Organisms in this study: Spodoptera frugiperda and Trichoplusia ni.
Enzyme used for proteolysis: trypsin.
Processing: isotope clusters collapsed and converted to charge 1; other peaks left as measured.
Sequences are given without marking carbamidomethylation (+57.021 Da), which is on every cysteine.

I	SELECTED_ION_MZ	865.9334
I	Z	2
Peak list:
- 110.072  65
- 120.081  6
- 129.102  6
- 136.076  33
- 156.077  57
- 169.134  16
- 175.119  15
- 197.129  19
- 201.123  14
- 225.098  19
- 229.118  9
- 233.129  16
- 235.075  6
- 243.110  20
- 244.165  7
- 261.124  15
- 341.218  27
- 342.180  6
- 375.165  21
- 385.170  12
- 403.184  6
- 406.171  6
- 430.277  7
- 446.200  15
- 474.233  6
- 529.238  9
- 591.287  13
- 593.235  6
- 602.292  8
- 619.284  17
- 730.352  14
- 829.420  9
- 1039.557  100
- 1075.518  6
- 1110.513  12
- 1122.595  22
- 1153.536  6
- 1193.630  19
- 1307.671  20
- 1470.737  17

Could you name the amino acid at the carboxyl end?
The residue is arginine (R).

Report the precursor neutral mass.
1729.852 Da, the result of (m/z minus 1.00728) times 2.

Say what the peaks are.
175.119: y1 +R | 602.292: y4 +YYT | 730.352: y5 +Q | 829.420: y6 +V | 1039.557: y8 +PL | 197.129: b2 +VP | 474.233: b4 +YN | 1122.595: y9-CH4SO | 1193.630: y10-CH4SO | 1307.671: y11-CH4SO | 1470.737: y12-CH4SO | 342.180: b3-H2O | 169.134: a2 | 341.218: internal-LVQ | 375.165: internal-PYN | 446.200: internal-PYNA | 593.235: internal-PYNAM(+15.99) | 136.076: imm(Y)

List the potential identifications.
VPYNAM(+15.99)PLVQYYTR, probability 0.99

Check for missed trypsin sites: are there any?
No site was missed.

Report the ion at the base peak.
The peak at m/z 1039.557 is assigned to y8, which represents the last 8 residues (PLVQYYTR), charge 1+.

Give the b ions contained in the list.
b2 and b4.

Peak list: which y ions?
y1, y4, y5, y6 and y8.